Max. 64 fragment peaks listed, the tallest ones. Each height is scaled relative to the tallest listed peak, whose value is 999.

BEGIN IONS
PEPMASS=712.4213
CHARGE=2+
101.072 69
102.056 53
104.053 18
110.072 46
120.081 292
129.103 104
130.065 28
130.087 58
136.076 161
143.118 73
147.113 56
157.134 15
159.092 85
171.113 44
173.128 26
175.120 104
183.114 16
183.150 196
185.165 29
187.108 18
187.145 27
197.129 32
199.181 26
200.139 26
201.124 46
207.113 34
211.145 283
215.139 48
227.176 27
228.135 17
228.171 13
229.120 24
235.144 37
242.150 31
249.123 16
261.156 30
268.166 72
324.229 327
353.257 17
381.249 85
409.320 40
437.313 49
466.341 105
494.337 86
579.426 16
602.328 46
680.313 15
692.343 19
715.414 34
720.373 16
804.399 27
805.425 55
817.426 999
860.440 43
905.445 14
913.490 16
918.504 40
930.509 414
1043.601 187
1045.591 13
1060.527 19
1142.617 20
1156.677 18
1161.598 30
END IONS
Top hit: GLPLLLPMVEVSR
Probability correct: 99%
Modifications: none | Molecular formula: C65H114N16O17S | Calculated mass: 1422.8269 Da | Error: +0.8 ppm | Source protein: Protein kinase, putative (Tb07.2F2.540, Q57VI9) | Protein positions: 376-388 | Neutral mass: 1422.828 Da | Residues whose order the peaks leave open: G1-L2, M8-S12
Interpreted peaks: [(102.06, "imm E"), (104.05, "imm M"), (143.12, "a(2)"), (171.11, "b(2)"), (175.12, "y(1)"), (183.15, "int. LP-CO"), (187.11, "int. VS"), (199.18, "int. LL-CO"), (201.12, "int. VE-CO"), (211.15, "int. LP"), (227.18, "int. LL"), (229.12, "int. VE"), (268.17, "b(3)"), (324.23, "int. LPL"), (353.26, "a(4)"), (381.25, "b(4)"), (437.31, "int. LPLL"), (466.34, "a(5)"), (494.34, "b(5)"), (720.37, "y(6)"), (817.43, "y(7)"), (913.49, "y(8)-NH3"), (930.51, "y(8)"), (1043.60, "y(9)"), (1156.68, "y(10)")]

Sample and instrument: Sample from Trypanosoma brucei. The sample: material: cells; time: bloodstream form. The peptides result from digestion with trypsin. The instrument in this experiment was Q Exactive. Fragments with a clear isotope pattern were recalculated as singly charged ions.